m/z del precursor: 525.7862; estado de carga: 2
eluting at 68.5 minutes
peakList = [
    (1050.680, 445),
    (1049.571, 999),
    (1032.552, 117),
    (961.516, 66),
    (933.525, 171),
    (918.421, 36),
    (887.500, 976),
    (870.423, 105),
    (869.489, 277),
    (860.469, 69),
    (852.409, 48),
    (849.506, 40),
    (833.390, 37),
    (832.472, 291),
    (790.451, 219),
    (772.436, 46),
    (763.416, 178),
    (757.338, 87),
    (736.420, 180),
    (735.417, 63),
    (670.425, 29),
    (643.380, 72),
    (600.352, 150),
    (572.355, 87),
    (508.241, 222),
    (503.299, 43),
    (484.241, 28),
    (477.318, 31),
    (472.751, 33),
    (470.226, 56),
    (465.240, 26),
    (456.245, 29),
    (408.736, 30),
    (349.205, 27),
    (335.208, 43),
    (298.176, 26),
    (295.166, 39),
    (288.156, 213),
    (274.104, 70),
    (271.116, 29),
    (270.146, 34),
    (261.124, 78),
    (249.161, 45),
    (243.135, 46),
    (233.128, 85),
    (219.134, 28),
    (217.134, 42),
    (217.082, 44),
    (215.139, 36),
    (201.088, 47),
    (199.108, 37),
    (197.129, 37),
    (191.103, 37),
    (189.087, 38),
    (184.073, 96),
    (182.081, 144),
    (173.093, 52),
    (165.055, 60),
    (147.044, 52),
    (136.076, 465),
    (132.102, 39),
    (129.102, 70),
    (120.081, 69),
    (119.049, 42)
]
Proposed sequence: YPFKNLPTA, high
Mass error: +3.1 ppm | Explained intensity: 49% | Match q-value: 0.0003 | From protein: Trifunctional enzyme subunit beta, mitochondrial (HADHB, P55084) | Observed mass: 1049.558 Da | Residues whose order the peaks leave open: K4-L6
Assignments:
ion	m/z
y8	887.500
imm. Y	136.076
a7	832.472
y8-H2O	869.489
y7	790.451
y3	288.156
b6	763.416
a8	933.525
int. PFKNL	600.352
a2	233.128
b2	261.124
y6	643.380
b7	860.469
imm. F	120.081
b8	961.516
a6	735.417
y2-H2O	173.093
y7-H2O	772.436
int. FKNL	503.299
y2	191.103
y3-H2O	270.146
b8-NH3++	472.751

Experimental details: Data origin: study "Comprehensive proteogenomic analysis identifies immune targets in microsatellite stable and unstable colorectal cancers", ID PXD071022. Sample species: Homo sapiens. The sample: material: primary tumor tissue (large intestine); clinical group: mucinous adenocarcinoma; extract: HLA class I peptides (W6/32 immunoprecipitation). Digestion protocol: none (no protease). Instrument for these spectra: Orbitrap Ascend.